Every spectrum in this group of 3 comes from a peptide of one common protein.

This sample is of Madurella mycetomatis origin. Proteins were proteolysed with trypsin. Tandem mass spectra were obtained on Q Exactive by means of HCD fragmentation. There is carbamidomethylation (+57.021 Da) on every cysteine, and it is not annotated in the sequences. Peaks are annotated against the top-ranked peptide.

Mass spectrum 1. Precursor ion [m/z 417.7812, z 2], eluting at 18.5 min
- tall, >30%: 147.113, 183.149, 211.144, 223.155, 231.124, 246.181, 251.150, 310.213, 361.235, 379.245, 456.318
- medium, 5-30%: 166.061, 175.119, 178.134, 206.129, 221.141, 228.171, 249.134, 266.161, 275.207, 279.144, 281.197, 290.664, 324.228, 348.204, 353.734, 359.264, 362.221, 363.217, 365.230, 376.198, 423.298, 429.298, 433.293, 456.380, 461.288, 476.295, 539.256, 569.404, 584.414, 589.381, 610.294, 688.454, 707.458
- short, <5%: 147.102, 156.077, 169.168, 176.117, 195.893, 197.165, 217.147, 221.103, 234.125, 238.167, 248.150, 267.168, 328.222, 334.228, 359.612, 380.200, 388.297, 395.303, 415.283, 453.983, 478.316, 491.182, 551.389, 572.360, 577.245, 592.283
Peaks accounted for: y1 147.113 | y2-18 228.171 | a2 238.167 | y2 246.181 | b2-18 248.150 | b2-17 249.134 | b2 266.161 | int. PIV 310.213 | int. IPI 324.228 | int. HIP 348.204 | y6^2 353.734 | y3 359.264 | b3-18 361.235 | b3-17 362.221 | b3 379.245 | int. IPIV 423.298 | y4 456.318 | int. HIPI 461.288 | b4 476.295 | y5 569.404 | b5-17 572.360 | b5 589.381 | b6 688.454
Plausible peptides:
1. KHIPIVK 99%

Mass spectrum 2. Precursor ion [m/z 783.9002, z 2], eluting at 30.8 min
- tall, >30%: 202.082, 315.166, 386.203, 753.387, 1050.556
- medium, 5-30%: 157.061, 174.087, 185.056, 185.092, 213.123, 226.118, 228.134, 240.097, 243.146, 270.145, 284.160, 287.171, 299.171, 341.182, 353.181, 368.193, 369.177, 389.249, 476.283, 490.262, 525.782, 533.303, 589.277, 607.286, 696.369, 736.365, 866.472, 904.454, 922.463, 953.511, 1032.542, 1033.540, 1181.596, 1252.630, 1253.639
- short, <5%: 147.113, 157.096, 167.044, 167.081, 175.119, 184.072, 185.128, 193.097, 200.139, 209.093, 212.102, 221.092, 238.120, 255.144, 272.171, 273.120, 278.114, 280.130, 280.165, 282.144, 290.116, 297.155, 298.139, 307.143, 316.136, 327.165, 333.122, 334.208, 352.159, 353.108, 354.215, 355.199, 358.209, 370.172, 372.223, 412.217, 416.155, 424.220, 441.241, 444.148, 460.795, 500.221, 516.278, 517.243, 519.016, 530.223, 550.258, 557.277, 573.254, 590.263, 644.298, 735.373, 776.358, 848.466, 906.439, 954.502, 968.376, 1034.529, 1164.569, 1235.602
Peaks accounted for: y1 147.113 | int. PS-28 157.096 | int. PS-18 167.081 | a2 174.087 | b2-18 184.072 | b2-17 185.056 | int. PS 185.092 | int. LA 185.128 | int. GY-28 193.097 | int. NL-28 200.139 | b2 202.082 | int. GY 221.092 | int. NL 228.134 | int. NK 243.146 | int. GYG 278.114 | a3 287.171 | b3-18 297.155 | b3-17 298.139 | int. NLA 299.171 | b3 315.166 | int. PSIG 355.199 | a4 358.209 | b4-18 368.193 | b4-17 369.177 | y3-17 372.223 | b4 386.203 | y3 389.249 | y4 476.283 | b5-17 500.221 | y5-17 516.278 | b5 517.243 | y10^2 525.782 | y5 533.303 | y6 696.369 | y7-18 735.373 | y7-17 736.365 | y7 753.387 | y8-18 848.466 | y8 866.472 | y9 953.511 | y10-18 1032.542 | y10-18 M+1 1033.540 | y10 1050.556 | y11-17 1164.569 | y11 1181.596 | y12-17 1235.602 | y12 1252.630 | y12 M+1 1253.639
Plausible peptides:
1. SNLAMPSIGYGSNKK 99%

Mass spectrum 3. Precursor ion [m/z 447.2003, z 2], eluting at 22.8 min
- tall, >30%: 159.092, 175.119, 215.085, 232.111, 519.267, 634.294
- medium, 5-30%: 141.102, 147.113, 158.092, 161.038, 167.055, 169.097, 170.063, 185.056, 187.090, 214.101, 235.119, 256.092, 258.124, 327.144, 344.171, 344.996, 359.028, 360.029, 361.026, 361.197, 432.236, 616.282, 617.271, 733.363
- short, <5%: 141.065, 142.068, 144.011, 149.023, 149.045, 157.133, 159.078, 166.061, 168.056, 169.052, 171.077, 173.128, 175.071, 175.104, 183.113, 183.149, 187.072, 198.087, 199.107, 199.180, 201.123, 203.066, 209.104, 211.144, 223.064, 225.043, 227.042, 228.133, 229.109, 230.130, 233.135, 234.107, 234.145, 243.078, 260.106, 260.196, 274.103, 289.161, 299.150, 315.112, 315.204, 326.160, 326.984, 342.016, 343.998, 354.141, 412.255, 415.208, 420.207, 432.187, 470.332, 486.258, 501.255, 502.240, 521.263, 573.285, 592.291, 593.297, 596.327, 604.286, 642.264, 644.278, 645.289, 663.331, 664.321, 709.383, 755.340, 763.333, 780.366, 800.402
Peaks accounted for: int. SA-18 141.065 | y1-17 158.092 | int. SA 159.078 | imm W 159.092 | int. DS-28 175.071 | y1 175.119 | int. DS-18 185.056 | int. DS 203.066 | int. AW-28 230.130 | a2 232.111 | int. DSA-18 256.092 | int. AW 258.124 | b2 260.106 | int. DSA 274.103 | y2-17 344.171 | y2 361.197 | y3-17 415.208 | y3 432.236 | y4-18 501.255 | y4-17 502.240 | y4 519.267 | y5-18 616.282 | y5-17 617.271 | y5 634.294 | y6 733.363
Plausible peptides:
1. CVDSAWR 99%

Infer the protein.
60S ribosomal protein L32 (MMYC01_207776, A0A175VX28).

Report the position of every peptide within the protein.
KHIPIVK (6-12), CVDSAWR (28-34), SNLAMPSIGYGSNKK (49-63).

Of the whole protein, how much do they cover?
The sequence coverage is 29 of 131 residues, equal to 22%.